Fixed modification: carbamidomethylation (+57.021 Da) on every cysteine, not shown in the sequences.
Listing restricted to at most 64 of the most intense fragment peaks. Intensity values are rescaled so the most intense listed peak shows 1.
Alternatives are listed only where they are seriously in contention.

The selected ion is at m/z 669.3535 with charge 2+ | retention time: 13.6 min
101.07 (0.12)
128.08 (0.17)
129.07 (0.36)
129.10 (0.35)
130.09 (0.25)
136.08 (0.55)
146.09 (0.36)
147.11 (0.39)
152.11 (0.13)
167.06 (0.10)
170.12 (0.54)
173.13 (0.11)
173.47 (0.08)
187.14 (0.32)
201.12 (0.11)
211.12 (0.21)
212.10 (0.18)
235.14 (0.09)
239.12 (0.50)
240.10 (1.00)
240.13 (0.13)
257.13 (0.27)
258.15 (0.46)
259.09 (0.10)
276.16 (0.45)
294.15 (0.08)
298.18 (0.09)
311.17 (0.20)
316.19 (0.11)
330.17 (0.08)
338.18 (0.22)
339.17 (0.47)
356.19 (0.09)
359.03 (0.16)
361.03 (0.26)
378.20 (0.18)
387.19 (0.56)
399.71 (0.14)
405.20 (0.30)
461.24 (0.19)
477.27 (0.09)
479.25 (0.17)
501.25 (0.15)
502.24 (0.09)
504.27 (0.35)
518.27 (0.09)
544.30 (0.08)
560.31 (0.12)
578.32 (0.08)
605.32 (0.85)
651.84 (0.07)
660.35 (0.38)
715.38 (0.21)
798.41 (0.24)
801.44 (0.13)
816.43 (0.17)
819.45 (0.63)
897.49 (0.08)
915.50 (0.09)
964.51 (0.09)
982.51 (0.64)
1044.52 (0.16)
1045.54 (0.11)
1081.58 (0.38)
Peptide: QQVYK(hib)TVEEK
How sure: 0.90
PTMs: hydroxyisobutyrylation on K5
Elemental formula: C59H96N14O21
Monoisotopic mass: 1336.6874 Da
Error: +3.7 ppm
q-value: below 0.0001
Organism: Mus musculus
Neutral mass: 1336.692 Da
Residues whose order the peaks leave open: none
Explained peaks: b2-NH3+ = 240.10; y5+ = 605.32; y7+ = 982.51; y6+ = 819.45; y3-H2O+ = 387.19; Y immonium = 136.08; b2-H2O+ = 239.12; b3-NH3+ = 339.17; y2-H2O+ = 258.15; y2+ = 276.16; y1+ = 147.11; precursor-H2O++ = 660.35; y8+ = 1081.58; y1-H2O+ = 129.10; y4+ = 504.27; y3+ = 405.20; b2+ = 257.13; y1-NH3+ = 130.09; b3-H2O+ = 338.18; b5-H2O+ = 715.38; int. YK(hib)T-H2O = 461.24; int. YK(hib) = 378.20; int. YK(hib)T = 479.25; b6-H2O+ = 816.43; b4-H2O+ = 501.25; y6-H2O+ = 801.44; a1+ = 101.07; int. TV = 201.12; int. K(hib)T = 316.19; int. TV-CO = 173.13; int. EE = 259.09; b3+ = 356.19; y7-H2O+ = 964.51; b7-H2O+ = 915.50; int. VYK(hib) = 477.27; int. K(hib)T-H2O = 298.18; int. K(hib)TVE = 544.30; int. VYK(hib)T = 578.32; int. TVE = 330.17

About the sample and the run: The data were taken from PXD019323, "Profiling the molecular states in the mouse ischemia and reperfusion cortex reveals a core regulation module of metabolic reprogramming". The sample comes from Mus musculus. Protease for the digest: trypsin. Peptides were fragmented with HCD and the spectra were recorded on Q Exactive Plus.